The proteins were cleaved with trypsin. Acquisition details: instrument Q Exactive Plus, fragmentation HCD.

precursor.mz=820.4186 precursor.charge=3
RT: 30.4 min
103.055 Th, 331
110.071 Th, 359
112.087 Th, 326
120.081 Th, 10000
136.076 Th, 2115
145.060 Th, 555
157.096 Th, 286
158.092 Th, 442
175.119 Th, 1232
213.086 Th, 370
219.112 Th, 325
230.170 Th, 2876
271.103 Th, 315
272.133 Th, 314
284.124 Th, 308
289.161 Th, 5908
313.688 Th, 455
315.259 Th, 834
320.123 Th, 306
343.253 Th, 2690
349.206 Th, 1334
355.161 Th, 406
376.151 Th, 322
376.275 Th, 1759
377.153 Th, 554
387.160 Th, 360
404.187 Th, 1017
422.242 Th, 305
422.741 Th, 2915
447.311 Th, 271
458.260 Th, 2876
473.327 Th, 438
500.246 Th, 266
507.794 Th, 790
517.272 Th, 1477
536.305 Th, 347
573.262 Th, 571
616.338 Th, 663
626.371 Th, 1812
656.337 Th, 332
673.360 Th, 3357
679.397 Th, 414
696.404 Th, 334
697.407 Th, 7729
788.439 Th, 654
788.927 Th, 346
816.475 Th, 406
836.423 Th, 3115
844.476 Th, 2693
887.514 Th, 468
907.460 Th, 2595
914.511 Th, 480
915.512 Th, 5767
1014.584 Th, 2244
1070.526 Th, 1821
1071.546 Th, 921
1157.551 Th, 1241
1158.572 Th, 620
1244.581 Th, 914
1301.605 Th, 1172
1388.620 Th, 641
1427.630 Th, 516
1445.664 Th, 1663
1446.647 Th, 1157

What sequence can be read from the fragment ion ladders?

The precursor is at m/z 820.4186, its charge is 3+, and its neutral mass is 2458.234 Da.

We read the y series from the C-terminus, starting from water plus a proton (19.018):
y1 175.119: +156.101 = R
y ion 289.161: +114.042 = tentatively N, or G + G
y ion 404.187: +115.026 = D
y ion 517.272: +113.085 = L/I
y ion 616.338: +99.066 = V
y ion 673.360: +57.022 = G
y ion 836.423: +163.063 = Y
y ion 907.460: +71.037 = A
y ion 1070.526: +163.066 = Y
y ion 1157.551: +87.025 = S
y ion 1244.581: +87.030 = S
y ion 1301.605: +57.024 = G
y ion 1445.664: +144.059 = possibly G + S
Remainder from the last y ion to MH+: 1013.58 = a gap, left open

b ladder, read from the N-terminal end, beginning with a proton (1.007):
b1 343.253: +342.246 = L/I with the terminal +229.16
b ion 626.371: +283.118 = possibly P + W
b ion 697.407: +71.036 = A
b ion 844.476: +147.069 = F
b ion 915.512: +71.036 = A
b ion 1014.584: +99.072 = V

From these steps alone: [TMT6plex]-L{283.118}AFAV{144.059}GSSYAYGVLD{114.042}R. I and L are not distinguished.

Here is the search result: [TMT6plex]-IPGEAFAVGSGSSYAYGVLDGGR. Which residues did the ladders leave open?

283.118 Da is PGE, whose residues add up to 283.117.
144.059 Da is GS, whose residues add up to 144.053.
114.042 Da is GG, whose residues add up to 114.043.
The peptide's calculated mass is 2458.233 Da.

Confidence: 99%
Annotation: Imm-F (120.081); b5 (697.407); y3 (289.161); b7 (915.512); y7 (673.360); y8 (836.423); tag ion (230.170); b6 (844.476); b1 (343.253); y9 (907.460); b8 (1014.584); Imm-Y (136.076); y10 (1070.526); b4 (626.371); y15 (1445.664); y5 (517.272); y11 (1157.551); y1 (175.119); y13 (1301.605); y4 (404.187); y12 (1244.581); a1 (315.259); y6 (616.338); int. PGEAFA (573.262); int. GS (145.060); a7 (887.514); y1-17 (158.092); b5-18 (679.397); int. PGEA (355.161); a6 (816.475); y4-17 (387.160); y7-17 (656.337); Imm-R-17 (112.087); int. AF (219.112); y3-17 (272.133); int. PGE (284.124); int. VG (157.096); y5-17 (500.246)